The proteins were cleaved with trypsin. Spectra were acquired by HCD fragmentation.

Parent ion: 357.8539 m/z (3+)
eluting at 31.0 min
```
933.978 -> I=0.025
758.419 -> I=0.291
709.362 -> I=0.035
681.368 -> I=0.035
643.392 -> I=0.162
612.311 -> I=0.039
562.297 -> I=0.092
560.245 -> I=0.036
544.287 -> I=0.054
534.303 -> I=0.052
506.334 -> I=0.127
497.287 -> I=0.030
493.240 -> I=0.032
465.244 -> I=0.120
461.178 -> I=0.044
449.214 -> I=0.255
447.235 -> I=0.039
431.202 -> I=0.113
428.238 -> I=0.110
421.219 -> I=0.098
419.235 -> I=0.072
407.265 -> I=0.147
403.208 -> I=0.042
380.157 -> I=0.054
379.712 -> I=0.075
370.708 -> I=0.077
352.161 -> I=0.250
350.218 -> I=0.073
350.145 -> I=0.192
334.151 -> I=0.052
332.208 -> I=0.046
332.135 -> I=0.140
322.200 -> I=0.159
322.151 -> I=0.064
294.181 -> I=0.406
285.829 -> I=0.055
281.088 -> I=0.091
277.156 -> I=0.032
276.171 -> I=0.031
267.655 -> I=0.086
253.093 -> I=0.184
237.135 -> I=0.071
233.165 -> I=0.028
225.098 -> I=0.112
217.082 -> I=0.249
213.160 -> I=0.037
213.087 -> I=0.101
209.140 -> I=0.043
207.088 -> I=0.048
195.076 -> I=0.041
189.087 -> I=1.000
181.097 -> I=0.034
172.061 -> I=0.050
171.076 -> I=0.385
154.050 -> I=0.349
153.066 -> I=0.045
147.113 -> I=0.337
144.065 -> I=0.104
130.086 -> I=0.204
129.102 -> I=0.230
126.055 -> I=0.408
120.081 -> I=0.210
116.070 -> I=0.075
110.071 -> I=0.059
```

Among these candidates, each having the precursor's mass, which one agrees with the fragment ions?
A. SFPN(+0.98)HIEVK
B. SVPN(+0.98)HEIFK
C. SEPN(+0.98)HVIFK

C
Tally of matched b and y ions: 3 for A, 3 for B and 10 for C.

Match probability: 0.99
Labelled peaks:
147.113 → y1
294.181 → y2
407.265 → y3
506.334 → y4
643.392 → y5
322.200 → y5^2
758.419 → y6
379.712 → y6^2
428.238 → y7^2
285.829 → y7^3
217.082 → b2
129.102 → y1-H2O
130.086 → y1-NH3
276.171 → y2-H2O
277.156 → y2-NH3
189.087 → a2
209.140 → internal HV-CO
213.087 → internal PN(+0.98)
213.160 → internal VI
225.098 → internal N(+0.98)H-CO
237.135 → internal HV
253.093 → internal N(+0.98)H
350.145 → internal PN(+0.98)H
350.218 → internal HVI
352.161 → internal N(+0.98)HV
449.214 → internal PN(+0.98)HV
465.244 → internal N(+0.98)HVI
497.287 → internal HVIF
562.297 → internal PN(+0.98)HVI
709.362 → internal PN(+0.98)HVIF
110.071 → Imm-H
120.081 → Imm-F